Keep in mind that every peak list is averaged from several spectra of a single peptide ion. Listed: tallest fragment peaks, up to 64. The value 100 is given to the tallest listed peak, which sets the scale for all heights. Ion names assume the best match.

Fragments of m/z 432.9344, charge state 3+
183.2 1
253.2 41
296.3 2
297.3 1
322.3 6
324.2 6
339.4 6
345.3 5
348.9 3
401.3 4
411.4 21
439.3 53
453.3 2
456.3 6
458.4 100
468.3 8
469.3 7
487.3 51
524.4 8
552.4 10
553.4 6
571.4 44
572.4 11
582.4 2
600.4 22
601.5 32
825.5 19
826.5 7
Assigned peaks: b2-NH3 = 253.2, y5 = 601.5, b7 = 825.5, b4-H2O = 468.3, b7 13C = 826.5, b3-H2O = 339.4, b6++ = 348.9
Possible peptides:
1. LRSELPEIVIK 90%
Modified residues: none
Theoretical neutral mass: 1295.7813 Da
Explained intensity: 24%

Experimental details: Sample organism: Zea mays. Fragmentation = HCD. Fragment m/z values are accurate only to about 0.5.